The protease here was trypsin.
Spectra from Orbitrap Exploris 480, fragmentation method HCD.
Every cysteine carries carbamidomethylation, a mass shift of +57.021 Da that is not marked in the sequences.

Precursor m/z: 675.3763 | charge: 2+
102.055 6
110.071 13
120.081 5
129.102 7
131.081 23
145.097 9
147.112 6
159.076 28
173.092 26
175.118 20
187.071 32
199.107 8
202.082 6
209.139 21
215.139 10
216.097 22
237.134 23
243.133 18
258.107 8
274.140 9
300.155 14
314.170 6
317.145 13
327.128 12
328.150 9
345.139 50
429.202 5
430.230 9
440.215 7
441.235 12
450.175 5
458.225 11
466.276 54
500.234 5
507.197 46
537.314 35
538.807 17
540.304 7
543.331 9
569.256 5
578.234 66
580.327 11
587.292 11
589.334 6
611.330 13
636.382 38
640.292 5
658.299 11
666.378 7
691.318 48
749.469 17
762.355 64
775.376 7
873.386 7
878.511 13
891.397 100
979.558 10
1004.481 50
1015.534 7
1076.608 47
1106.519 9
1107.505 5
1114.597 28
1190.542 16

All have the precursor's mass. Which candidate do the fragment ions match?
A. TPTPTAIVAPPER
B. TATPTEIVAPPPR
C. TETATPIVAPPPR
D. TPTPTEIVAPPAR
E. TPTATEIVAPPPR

B, sequence TATPTEIVAPPPR.

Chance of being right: 99%
Ions assigned:
| m/z | ion |
|---|---|
| 466.276 | y4 |
| 1076.608 | y10 |
| 636.382 | y6 |
| 537.314 | y5 |
| 173.092 | b2 |
| 175.118 | y1 |
| 749.469 | y7 |
| 538.807 | y10++ |
| 300.155 | int. TPT |
| 878.511 | y8 |
| 441.235 | int. PTEI |
| 580.327 | y11-H2O++ |
| 979.558 | y9 |
| 274.140 | b3 |
| 328.150 | int. PTE |
| 145.097 | a2 |
| 540.304 | int. PTEIV |
| 589.334 | y11++ |
| 102.055 | Imm-E |
Likely interfering peptide: SAGEIEALAGCDR (2+), giving b2 159.076, b3 216.097, b4 345.139, y3 450.175, b5 458.225, y4 507.197, y5 578.234, b7 658.299, y6 691.318, y7 762.355, y8 891.397, y9 1004.481, y11 1190.542